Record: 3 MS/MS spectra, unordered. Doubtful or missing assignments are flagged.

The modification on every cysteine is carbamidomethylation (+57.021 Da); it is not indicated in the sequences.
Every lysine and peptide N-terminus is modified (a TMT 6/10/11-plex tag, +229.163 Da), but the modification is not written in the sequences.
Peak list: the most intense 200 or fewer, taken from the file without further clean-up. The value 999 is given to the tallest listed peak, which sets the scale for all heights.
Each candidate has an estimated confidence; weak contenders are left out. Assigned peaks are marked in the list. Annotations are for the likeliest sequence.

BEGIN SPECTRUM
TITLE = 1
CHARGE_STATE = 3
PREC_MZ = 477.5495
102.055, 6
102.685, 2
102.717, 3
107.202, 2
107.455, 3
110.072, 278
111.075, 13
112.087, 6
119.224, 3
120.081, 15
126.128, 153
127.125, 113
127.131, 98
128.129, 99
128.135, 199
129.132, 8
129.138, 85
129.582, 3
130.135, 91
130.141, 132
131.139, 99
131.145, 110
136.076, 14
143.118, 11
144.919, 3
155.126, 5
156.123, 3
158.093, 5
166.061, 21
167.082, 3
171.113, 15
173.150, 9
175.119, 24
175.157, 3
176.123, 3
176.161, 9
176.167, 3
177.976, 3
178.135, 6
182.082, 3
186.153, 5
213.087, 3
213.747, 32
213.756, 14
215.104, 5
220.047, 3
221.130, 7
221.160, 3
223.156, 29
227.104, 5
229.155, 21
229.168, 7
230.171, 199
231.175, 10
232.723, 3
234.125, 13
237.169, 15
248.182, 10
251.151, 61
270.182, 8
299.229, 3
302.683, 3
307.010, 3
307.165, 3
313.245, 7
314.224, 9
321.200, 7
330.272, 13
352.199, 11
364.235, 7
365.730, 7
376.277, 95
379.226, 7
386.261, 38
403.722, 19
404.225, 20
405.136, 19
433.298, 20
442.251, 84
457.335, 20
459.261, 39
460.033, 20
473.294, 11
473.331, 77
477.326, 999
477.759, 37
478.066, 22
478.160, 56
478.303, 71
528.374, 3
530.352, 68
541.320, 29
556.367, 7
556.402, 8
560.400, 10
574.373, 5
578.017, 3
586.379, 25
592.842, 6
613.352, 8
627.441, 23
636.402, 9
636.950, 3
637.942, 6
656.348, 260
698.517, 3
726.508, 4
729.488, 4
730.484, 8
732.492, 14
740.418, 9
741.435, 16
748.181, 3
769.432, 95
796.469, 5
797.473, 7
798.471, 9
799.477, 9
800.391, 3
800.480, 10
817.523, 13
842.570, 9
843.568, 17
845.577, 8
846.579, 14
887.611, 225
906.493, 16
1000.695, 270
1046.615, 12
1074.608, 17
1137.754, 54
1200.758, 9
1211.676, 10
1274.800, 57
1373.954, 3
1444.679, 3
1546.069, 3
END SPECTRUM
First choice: no peptide assigned

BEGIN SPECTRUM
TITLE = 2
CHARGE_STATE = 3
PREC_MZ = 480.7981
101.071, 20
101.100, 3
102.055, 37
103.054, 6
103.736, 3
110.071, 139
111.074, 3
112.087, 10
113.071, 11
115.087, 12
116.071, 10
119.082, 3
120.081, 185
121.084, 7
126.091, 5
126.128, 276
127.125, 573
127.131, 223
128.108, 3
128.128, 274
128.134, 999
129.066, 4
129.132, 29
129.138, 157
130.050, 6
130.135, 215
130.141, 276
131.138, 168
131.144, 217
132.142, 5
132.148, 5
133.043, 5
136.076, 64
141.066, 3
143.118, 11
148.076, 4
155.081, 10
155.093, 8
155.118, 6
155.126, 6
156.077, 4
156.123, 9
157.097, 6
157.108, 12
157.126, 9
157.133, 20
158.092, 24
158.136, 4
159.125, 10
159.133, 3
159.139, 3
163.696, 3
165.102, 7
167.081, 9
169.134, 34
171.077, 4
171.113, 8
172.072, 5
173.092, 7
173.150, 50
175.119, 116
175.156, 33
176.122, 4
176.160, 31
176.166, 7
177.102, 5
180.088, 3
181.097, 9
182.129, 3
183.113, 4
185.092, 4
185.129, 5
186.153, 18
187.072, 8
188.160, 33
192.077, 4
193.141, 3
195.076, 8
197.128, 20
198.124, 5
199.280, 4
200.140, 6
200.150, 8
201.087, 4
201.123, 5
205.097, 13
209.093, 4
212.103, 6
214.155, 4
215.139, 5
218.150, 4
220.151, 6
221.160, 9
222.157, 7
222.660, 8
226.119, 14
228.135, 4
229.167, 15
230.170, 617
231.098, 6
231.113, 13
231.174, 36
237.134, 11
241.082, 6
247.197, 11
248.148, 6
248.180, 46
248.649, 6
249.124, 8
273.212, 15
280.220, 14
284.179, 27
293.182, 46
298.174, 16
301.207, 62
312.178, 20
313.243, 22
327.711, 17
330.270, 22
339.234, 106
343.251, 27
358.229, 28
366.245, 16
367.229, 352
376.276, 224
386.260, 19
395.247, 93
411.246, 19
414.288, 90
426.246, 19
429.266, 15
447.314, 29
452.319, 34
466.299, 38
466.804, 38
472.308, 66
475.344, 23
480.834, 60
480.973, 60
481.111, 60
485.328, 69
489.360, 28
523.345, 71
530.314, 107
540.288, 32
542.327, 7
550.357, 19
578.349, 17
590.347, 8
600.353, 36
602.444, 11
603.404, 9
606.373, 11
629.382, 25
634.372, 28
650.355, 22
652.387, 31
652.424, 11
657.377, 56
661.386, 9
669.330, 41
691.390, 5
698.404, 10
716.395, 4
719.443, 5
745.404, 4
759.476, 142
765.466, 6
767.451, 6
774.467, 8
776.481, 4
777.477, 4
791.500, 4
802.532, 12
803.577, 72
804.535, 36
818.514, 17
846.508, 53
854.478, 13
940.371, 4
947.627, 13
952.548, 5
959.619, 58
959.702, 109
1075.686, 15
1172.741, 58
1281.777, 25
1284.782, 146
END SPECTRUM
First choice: no peptide assigned

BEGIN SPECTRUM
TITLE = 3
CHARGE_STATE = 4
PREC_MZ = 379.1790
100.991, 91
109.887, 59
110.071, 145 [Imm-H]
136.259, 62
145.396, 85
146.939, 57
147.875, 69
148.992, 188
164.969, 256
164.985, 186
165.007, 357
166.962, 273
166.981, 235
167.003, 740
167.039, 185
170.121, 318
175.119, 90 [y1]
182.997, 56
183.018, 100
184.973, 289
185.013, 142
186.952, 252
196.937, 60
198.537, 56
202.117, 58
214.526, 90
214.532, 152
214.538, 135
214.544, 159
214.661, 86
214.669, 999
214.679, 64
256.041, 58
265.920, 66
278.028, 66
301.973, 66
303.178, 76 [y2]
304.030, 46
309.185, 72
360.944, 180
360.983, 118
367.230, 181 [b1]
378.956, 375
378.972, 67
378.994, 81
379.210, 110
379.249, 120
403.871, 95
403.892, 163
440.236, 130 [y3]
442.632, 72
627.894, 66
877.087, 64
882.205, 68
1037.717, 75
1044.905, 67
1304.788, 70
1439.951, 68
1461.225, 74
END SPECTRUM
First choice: HSSNMCQHQR, probability 60%

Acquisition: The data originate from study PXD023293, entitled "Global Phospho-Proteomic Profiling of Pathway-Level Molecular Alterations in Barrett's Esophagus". This sample is of Homo sapiens origin. The enzyme used for digestion was trypsin. The mass spectrometer was Q Exactive HF-X. These are deconvoluted peaks, so an ion of higher charge, the precursor included, can appear at its 1+ m/z.